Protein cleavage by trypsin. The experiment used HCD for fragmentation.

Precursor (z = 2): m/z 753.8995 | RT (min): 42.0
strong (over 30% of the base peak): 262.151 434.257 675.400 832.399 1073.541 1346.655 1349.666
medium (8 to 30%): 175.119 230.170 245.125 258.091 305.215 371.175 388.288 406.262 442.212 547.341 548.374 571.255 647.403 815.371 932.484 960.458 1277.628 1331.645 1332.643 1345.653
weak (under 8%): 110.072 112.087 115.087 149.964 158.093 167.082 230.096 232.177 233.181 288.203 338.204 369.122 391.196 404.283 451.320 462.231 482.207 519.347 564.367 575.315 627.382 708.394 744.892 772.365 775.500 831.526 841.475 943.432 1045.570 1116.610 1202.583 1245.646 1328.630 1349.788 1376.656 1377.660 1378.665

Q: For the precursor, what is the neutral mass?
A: Computed: 1505.784 Da. Method: (m/z − 1.00728) × 2.

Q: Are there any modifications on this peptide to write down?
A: Yes (a TMTpro tag on the N-terminus and carbamidomethylation on C5).

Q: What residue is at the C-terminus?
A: R (arginine).

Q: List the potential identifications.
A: [TMTpro]-EIQPC[Carbamidomethyl]LAESR (very strong)

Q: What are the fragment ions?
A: 175.12 is y1, 262.15 is y2, 391.20 is y3, 462.23 is y4, 575.32 is y5, 832.40 is y7, 960.46 is y8, 1073.54 is y9, 434.26 is b1, 547.34 is b2, 675.40 is b3, 932.48 is b5, 1045.57 is b6, 1116.61 is b7, 1245.65 is b8, 158.09 is y1-17, 245.13 is y2-17, 815.37 is y7-17, 943.43 is y8-17, 406.26 is a1, 519.35 is a2, 647.40 is a3, 744.89 is p-18^2, 230.10 is internal-PC[Carbamidomethyl]-28, 258.09 is internal-PC[Carbamidomethyl], 371.18 is internal-PC[Carbamidomethyl]L, 442.21 is internal-PC[Carbamidomethyl]LA, 571.26 is internal-PC[Carbamidomethyl]LAE, 112.09 is immonium R-17, 305.22 is intact tag

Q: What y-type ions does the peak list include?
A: y1, y2, y3, y4, y5, y7, y8 and y9.